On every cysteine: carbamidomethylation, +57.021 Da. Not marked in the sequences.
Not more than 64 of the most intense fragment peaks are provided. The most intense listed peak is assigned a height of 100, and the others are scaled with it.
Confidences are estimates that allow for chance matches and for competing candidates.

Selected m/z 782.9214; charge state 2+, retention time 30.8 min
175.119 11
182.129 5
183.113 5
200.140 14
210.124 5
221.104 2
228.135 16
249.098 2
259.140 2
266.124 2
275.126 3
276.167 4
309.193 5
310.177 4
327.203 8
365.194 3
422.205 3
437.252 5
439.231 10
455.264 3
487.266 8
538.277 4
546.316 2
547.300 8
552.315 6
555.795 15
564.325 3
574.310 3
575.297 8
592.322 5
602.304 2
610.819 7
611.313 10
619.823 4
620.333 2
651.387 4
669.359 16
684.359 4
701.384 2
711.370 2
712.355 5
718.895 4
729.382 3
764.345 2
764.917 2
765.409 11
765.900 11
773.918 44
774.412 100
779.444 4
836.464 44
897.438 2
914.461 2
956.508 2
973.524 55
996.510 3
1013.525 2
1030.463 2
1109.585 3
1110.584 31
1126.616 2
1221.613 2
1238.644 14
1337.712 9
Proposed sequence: QVVQHHGQVIYTR - 0.99
Calculated monoisotopic mass: 1563.8270 Da; Precursor mass error: +0.8 ppm; Share of listed intensity explained: 89%; Bonds covered: 12 of 12; Residues whose order the peaks leave open: none
Fragment matches:
mz,ion
175.119,y1+
276.167,y2+
439.231,y3+
552.315,y4+
651.387,y5+
779.444,y6+
836.464,y7+
973.524,y8+
487.266,y8++
1110.584,y9+
555.795,y9++
1238.644,y10+
619.823,y10++
1337.712,y11+
669.359,y11++
718.895,y12++
228.135,b2+
327.203,b3+
455.264,b4+
592.322,b5+
729.382,b6+
365.194,b6++
914.461,b8+
1013.525,b9+
1126.616,b10+
259.140,y2-NH3+
422.205,y3-NH3+
1221.613,y10-NH3+
610.819,y10-H2O++
611.313,y10-NH3++
210.124,b2-H2O+
309.193,b3-H2O+
310.177,b3-NH3+
437.252,b4-H2O+
574.310,b5-H2O+
575.297,b5-NH3+
711.370,b6-H2O+
712.355,b6-NH3+
897.438,b8-NH3+
996.510,b9-NH3+
1109.585,b10-NH3+
200.140,a2+
564.325,a5+
701.384,a6+
773.918,parent-H2O++
774.412,parent-NH3++
266.124,int. QH
275.126,int. HH

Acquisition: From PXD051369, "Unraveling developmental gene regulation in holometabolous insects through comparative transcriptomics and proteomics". Taxon: Bombyx mori. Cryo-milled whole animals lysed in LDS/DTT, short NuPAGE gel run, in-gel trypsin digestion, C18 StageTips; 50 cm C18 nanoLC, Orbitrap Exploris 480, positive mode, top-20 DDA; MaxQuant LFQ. The sample: material: whole animal; time: pupa, day 3 post-pupation; stage: pupa. The digestion used trypsin. MS/MS on Orbitrap Exploris 480, fragmentation by HCD.